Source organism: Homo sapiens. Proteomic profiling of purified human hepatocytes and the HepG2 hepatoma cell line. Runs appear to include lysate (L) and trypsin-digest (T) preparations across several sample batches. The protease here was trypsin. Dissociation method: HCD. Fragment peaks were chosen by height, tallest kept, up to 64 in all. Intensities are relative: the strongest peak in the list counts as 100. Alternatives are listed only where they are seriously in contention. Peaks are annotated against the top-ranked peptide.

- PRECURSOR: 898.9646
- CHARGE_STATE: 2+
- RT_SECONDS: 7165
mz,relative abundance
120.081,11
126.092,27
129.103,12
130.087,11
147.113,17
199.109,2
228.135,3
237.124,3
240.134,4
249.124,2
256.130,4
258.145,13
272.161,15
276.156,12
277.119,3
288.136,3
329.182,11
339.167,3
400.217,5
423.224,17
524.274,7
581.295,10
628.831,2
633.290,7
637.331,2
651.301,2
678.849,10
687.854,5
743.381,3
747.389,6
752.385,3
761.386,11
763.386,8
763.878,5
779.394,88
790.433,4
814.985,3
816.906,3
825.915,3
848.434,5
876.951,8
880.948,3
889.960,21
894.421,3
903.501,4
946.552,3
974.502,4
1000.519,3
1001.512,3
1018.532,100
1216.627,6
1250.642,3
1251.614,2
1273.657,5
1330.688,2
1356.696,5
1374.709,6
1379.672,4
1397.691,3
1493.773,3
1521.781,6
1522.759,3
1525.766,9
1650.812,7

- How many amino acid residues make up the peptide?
  Peptide length = 16 residues.

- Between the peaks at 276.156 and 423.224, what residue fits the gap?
  Here the gap is 147.068, a match for phenylalanine (F) with its residue mass of 147.068.

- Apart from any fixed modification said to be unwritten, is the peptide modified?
  Yes, the peptide is modified: acetylation on the N-terminus.

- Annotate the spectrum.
  1018.53 [b9], 779.39 [y7], 889.96 [precursor-H2O(2+)], 147.11 [y1], 423.22 [y3], 272.16 [b2], 258.15 [y2-H2O], 276.16 [y2], 129.10 [y1-H2O], 130.09 [y1-NH3], 761.39 [b14(2+)], 120.08 [imm F], 329.18 [b3], 581.30 [y5], 678.85 [b13-H2O(2+)], 1525.77 [y14], 763.39 [y14(2+)], 633.29 [int PTGTFE], 1650.81 [b15], 524.27 [y4], 1521.78 [b14], 1374.71 [b13], 1216.63 [b11], 687.85 [b13(2+)], 400.22 [b4], 1273.66 [b12], 1356.70 [b13-H2O], 903.50 [b8], 256.13 [int PTG], 825.92 [b15(2+)], 752.39 [b14-H2O(2+)], 816.91 [b15-H2O(2+)], 1001.51 [b9-NH3], 1250.64 [y11], 1493.77 [a14], 277.12 [int FE], 894.42 [y8], 1000.52 [b9-H2O], 199.11 [int PT], 637.33 [b12(2+)], 249.12 [int TF]

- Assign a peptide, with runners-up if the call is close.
  [Acetyl]-TKGAFSRLDPTGTFEK
Chance of being right: 0.95

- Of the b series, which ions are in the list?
  b2, b3, b4, b8, b9, b11, b12, b13, b14 and b15.

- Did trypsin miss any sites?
  2 left uncut: after K2 and R7.